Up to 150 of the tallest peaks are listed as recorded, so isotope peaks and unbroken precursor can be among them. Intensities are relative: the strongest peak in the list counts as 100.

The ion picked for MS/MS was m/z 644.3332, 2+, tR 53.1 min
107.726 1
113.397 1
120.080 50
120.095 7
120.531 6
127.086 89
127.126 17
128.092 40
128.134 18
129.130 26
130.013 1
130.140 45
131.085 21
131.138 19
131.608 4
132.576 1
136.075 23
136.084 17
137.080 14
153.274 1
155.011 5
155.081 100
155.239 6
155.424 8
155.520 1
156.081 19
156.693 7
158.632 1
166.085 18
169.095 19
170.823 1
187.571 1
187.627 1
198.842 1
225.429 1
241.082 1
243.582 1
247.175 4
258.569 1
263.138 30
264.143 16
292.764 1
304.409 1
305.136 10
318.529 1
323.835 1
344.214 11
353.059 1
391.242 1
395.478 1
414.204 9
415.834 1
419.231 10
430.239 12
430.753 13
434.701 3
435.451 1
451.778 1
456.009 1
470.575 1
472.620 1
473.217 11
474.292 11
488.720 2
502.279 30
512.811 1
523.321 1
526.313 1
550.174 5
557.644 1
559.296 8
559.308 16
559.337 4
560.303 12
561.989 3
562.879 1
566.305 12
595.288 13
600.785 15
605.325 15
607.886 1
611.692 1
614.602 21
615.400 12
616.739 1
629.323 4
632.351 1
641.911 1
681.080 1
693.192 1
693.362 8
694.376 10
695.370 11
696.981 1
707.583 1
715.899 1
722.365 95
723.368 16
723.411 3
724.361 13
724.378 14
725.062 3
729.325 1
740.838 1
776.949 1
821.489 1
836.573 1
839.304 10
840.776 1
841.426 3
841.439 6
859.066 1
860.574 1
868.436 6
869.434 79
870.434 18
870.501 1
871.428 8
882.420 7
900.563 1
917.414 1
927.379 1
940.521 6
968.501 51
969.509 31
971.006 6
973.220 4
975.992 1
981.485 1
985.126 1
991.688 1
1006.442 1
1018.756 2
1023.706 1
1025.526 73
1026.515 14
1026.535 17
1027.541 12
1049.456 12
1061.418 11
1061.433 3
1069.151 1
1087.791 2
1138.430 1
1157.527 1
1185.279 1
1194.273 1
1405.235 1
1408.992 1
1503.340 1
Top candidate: (tmt)-NSAGYFVGPF
Certainty: very high
Modified residues: a TMT 6/10/11-plex tag on the N-terminus
Precursor error: +1.6 ppm
Explained intensity: 61%
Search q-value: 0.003
From protein: NADPH dependent alkenal/alkenone reductase (HaLaN_08392, A0A699YTU6)
Observed mass: 1286.652 Da
Residues whose order the peaks leave open: S2-A3
Ion assignments:
120.080  immonium F
127.086  int GP-CO
127.126  tag reporter
128.134  tag reporter
129.130  tag reporter
130.140  tag reporter
131.138  tag reporter
136.075  immonium Y
155.081  int GP
166.085  y1
263.138  y2
344.214  b1
419.231  y4
474.292  a3
502.279  b3
559.308  b4
566.305  y5
694.376  a5
722.365  b5
723.368  b5 13C
841.439  a6
869.434  b6
870.434  b6 13C
968.501  b7
969.509  b7 13C
1025.526  b8
1026.535  b8 13C
1027.541  b8 13C2

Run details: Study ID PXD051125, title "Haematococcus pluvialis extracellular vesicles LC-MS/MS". Sample details: organism: Haematococcus pluvialis; material: extracellular vesicles from culture medium; treatment: high light (350 µmol/m2/s) and sodium acetate (45 mM) stress; extract: exosome protein extraction kit, tryptic peptides; method: TMT labelling, HPLC fractionation, LC-MS/MS. The protease here was trypsin.